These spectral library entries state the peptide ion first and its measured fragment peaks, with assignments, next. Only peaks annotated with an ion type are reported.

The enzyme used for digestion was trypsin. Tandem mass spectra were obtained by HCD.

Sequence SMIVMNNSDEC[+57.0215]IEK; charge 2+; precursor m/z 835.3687
185.17 15 (int IV-CO)
191.09 62 (a2)
213.16 13 (int IV)
217.08 9 (int DE-CO)
219.08 100 (b2)
245.08 7 (int DE)
258.15 16 (y2-H2O)
276.16 11 (y2)
332.16 87 (b3)
389.24 6 (y3)
403.24 9 (a4)
431.23 20 (b4)
549.27 19 (y4)
678.31 23 (y5)
793.34 14 (y6)
880.37 19 (y7)
994.41 26 (y8)
1091.44 11 (y9-NH3)
1108.46 60 (y9)
1222.48 9 (y10-NH3)
1239.50 77 (y10)
1321.55 8 (y11-NH3)
1338.57 45 (y11)
1451.65 8 (y12)
Probability correct: 0.99

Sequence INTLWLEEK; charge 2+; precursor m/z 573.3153
129.10 90 (y1-H2O)
130.09 51 (y1-NH3)
147.11 99 (y1)
159.09 51 (immonium W)
200.14 33 (a2)
211.11 28 (b2-NH3)
228.14 81 (b2)
258.15 74 (y2-H2O)
276.16 40 (y2)
329.18 27 (b3)
387.19 27 (y3-H2O)
518.28 45 (y4)
704.36 100 (y5)
817.45 33 (y6)
918.50 68 (y7)
1032.55 44 (y8)
Probability correct: 0.99

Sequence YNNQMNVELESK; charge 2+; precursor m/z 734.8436
216.14 14 (y2-H2O)
229.09 13 (int NN)
234.15 82 (y2)
243.11 22 (int NQ)
250.12 33 (a2)
261.09 53 (b2-NH3)
278.11 98 (b2)
343.16 23 (int NVE)
345.18 38 (y3-H2O)
363.19 41 (y3)
375.13 38 (b3-NH3)
392.16 28 (b3)
456.25 12 (int NVEL)
476.27 62 (y4)
503.19 15 (b4-NH3)
520.21 13 (b4)
605.32 75 (y5)
704.38 44 (y6)
818.43 80 (y7)
949.47 100 (y8)
1060.50 27 (y9-NH3)
1077.53 39 (y9)
1174.54 15 (y10-NH3)
1191.58 54 (y10)
Probability correct: 0.99

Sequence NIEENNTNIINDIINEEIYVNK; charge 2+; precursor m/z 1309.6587
200.14 32 (a2)
216.10 16 (int NT)
228.14 48 (b2)
244.13 14 (y2-NH3)
261.16 59 (y2)
357.18 15 (b3)
360.22 33 (y3)
373.14 21 (int EEN)
486.22 27 (b4)
523.29 100 (y4)
636.37 20 (y5)
765.42 24 (y6)
798.33 17 (b7-NH3)
815.35 24 (b7)
1008.50 64 (y8)
1025.46 25 (b9-NH3)
1121.57 25 (y9)
1122.57 27 (y19-H2O++)
1349.71 26 (y11)
1463.74 59 (y12)
1464.74 63 (y12 13C)
1576.85 71 (y13)
1803.95 20 (y15)
2019.04 20 (y17)
Probability correct: 0.99

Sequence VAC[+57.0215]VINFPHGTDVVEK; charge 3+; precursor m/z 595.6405
171.11 58 (b2)
228.13 32 (int IN)
232.11 66 (int C[+57.0215]V-CO)
258.15 29 (y2-H2O)
260.11 41 (int C[+57.0215]V)
331.14 41 (b3)
491.26 24 (y9++)
589.33 24 (y5)
678.36 26 (y12++)
678.86 41 (y12++ 13C)
747.38 25 (y7)
884.46 35 (y8)
981.50 100 (y9)
1242.59 21 (y11)
Probability correct: 0.99